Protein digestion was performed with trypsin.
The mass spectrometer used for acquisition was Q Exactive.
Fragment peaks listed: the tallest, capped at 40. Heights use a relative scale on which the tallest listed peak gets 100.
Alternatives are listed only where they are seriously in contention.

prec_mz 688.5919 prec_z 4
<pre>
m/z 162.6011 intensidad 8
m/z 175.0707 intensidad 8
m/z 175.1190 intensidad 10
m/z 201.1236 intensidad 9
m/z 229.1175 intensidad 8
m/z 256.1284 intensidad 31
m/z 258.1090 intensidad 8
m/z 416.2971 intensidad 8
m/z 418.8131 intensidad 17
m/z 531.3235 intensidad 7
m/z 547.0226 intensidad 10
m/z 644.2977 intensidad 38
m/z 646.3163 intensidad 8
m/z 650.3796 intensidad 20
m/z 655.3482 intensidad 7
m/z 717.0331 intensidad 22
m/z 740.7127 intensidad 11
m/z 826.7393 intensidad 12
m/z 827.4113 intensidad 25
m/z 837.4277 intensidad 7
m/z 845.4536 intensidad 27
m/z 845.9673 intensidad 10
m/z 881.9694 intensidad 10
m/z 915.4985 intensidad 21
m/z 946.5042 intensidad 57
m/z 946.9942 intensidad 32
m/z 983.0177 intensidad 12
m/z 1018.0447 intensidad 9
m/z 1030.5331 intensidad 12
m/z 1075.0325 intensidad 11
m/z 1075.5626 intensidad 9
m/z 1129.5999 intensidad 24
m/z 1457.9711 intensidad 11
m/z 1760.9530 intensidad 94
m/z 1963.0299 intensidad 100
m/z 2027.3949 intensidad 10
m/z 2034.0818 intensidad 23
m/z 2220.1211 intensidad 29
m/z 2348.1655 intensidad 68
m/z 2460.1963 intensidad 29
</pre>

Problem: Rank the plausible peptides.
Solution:
* SSVEEADAAMAARPHVVDGNNVDLKR (99%)

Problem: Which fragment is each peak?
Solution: 175.0707 = b2 | 175.1190 = y1 | 201.1236 = int. VE-CO | 229.1175 = int. VE | 256.1284 = b3-H2O | 258.1090 = int. ADA | 416.2971 = y3 | 531.3235 = y4 | 717.0331 = y20+++ | 740.7127 = y21+++ | 826.7393 = y23+++ | 845.4536 = y15++ | 915.4985 = y8 | 946.5042 = y17++ | 1030.5331 = y9 | 1075.0325 = y20++ | 1129.5999 = y10 | 1760.9530 = y16 | 1963.0299 = y18 | 2034.0818 = y19 | 2220.1211 = y21 | 2460.1963 = y23-H2O

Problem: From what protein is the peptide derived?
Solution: Heterogeneous nuclear ribonucleoprotein A0-like (LOC113081206, A0A6P6NIZ8, Carassius auratus), residues 55 to 80 (not unique: other genes encoding it, 2).

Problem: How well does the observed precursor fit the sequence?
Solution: m/z calculated: 688.5924. Resulting error: -0.8 ppm.

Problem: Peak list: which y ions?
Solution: y1, y3, y4, y8, y9, y10, y15, y16, y17, y18, y19, y20, y21 and y23.

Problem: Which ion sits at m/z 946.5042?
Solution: m/z 946.5042, ion y17++, the last 17 residues (MAARPHVVDGNNVDLKR), charge 2+.